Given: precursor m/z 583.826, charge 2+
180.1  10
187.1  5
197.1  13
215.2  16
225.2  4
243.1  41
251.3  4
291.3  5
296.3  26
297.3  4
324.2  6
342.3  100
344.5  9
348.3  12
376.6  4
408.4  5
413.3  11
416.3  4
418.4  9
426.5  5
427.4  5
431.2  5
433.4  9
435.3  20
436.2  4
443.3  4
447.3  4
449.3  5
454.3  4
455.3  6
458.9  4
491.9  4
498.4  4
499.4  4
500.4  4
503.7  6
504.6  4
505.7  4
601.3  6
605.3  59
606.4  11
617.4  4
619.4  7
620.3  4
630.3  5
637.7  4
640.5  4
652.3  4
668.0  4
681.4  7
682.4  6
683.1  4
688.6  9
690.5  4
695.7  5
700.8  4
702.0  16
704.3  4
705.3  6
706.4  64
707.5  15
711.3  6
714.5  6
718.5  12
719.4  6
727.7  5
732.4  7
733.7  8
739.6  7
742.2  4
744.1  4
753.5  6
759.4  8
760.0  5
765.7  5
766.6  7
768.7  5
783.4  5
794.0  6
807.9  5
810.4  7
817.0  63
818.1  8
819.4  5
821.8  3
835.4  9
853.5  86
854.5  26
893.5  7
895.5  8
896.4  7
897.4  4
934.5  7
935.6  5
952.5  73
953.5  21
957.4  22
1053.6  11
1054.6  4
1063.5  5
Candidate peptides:
1. ITVFTGLSGSGK [0.99]
Modified residues: none; Molecular formula: C52H87N13O17; Calculated mass: 1165.6343 Da; Intensity explained: 46%
Ion assignments:
853.5 y_9
952.5 y_10
706.4 y_8
605.3 y_7
296.3 b_3-H2O
854.5 y_9 13C
953.5 y_10 13C
435.3 y_5
215.2 b_2
707.5 y_8 13C
197.1 b_2-H2O
348.3 y_4
606.4 y_7 13C
1053.6 y_11
418.4 y_9-H2O 2+ or y_5-NH3
835.4 y_9-H2O
433.4 a_4
619.4 b_6
732.4 b_7
714.5 b_7-H2O
601.3 b_6-H2O
291.3 y_3
819.4 b_8
443.3 b_4-H2O
436.2 y_5 13C
1054.6 y_11 13C

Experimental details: The sample: organism: Bdellovibrio bacteriovorus; material: cells; extract: sucrose gradient top fraction (soluble cytosolic proteins); method: LTQ Orbitrap Velos, CID, 120 min stepped gradient. Digested with trypsin. The method of fragmentation was CID. Fragments were measured at unit resolution, so match them within 0.5 m/z.